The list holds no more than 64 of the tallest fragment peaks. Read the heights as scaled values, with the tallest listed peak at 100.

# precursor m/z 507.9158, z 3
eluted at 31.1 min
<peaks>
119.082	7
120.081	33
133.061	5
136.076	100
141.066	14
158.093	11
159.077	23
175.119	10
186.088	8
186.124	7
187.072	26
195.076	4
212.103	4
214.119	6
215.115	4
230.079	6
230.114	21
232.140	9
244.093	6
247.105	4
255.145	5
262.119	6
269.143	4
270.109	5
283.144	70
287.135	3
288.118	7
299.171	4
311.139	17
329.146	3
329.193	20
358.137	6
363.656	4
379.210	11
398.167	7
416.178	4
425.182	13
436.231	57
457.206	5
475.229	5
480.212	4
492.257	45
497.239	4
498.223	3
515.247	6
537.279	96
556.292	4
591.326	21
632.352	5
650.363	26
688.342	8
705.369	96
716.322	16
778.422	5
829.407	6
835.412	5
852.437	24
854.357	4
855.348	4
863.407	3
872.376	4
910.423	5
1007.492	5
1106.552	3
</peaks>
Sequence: GETQVNDQLTGFGR
Assignment confidence: 99%
Other possibilities: none close
Mods: none
Chemical formula: C63H100N20O24
Intensity explained: 41%
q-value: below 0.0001
Source protein: Porin OmpC (ompC, A0A6L9JEQ6)
Neutral mass: 1520.726 Da
Assigned peaks:
y1 +R: 175.119
y2 +G: 232.140
y3 +F: 379.210
y4 +G: 436.231
y5 +T: 537.279
y5(2+): 269.143
y6 +L: 650.363
y7 +Q: 778.422
y9 +ND: 1007.492
y10 +V: 1106.552
b2 +GE: 187.072
b3 +T: 288.118
b4 +Q: 416.178
b5 +V: 515.247
b8 +NDQ: 872.376
y1-NH3: 158.093
y2-NH3: 215.115
y6-H2O: 632.352
b3-H2O: 270.109
b4-H2O: 398.167
b5-H2O: 497.239
b5-NH3: 498.223
b8-H2O: 854.357
b8-NH3: 855.348
a2: 159.077
internal-GFG: 262.119
internal-VND: 329.146
internal-NDQ: 358.137
internal-QVND: 457.206
imm. F: 120.081

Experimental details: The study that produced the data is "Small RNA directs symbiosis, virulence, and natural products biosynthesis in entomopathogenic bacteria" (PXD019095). Sample origin: Photorhabdus laumondii. Digestion of the proteins employed trypsin. The instrument in this experiment was Q Exactive.